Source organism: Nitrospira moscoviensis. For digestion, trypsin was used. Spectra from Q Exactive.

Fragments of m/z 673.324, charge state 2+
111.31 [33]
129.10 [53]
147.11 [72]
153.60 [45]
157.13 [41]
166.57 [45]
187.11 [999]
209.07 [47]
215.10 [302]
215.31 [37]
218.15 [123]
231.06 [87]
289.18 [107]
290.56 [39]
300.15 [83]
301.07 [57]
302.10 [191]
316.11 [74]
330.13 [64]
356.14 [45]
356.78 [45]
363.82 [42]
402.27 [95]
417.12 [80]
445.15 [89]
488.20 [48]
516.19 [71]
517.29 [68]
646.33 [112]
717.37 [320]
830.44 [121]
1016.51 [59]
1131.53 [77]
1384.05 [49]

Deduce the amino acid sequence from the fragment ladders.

Precursor (2+) at m/z 673.324: neutral mass 1344.633 Da.

Series: y; read from: C-terminus; start: water plus a proton (19.018):
y1 147.11: +128.09 = K
y2 218.15: +71.04 = A
y3 289.18: +71.03 = A
y4 402.27: +113.09 = L/I
y5 517.29: +115.02 = D
y6 646.33: +129.04 = E
y7 717.37: +71.04 = A
Delta (MH+ - last y): 628.27 = residues left unassigned

From the N-terminus, the b series, with one proton (1.007) as its origin:
b2 215.10: +214.09 = a gap that could be D + V
b3 330.13: +115.03 = D
b4 445.15: +115.02 = D
b5 516.19: +71.04 = A

From b 516.19, y 717.37 and the neutral mass: 113.09 = L/I

What the steps support is [214.09]DDALAEDLAAK; they leave the rest open. L = Leu or Ile.

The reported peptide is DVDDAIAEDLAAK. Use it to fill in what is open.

Gap 214.09 -> DV (214.095)
Its calculated mass is 1344.641 Da, and the precursor gives 1344.633.

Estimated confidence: 99%
Fragment assignments: y(1)-H2O at 129.10, y(1) at 147.11, a(2) at 187.11, b(2) at 215.10, y(2) at 218.15, int(DD) at 231.06, y(3) at 289.18, int(DAI) at 300.15, int(DDA) at 302.10, int(AED) at 316.11, b(3) at 330.13, y(4) at 402.27, b(4) at 445.15, b(5) at 516.19, y(5) at 517.29, y(6) at 646.33, y(7) at 717.37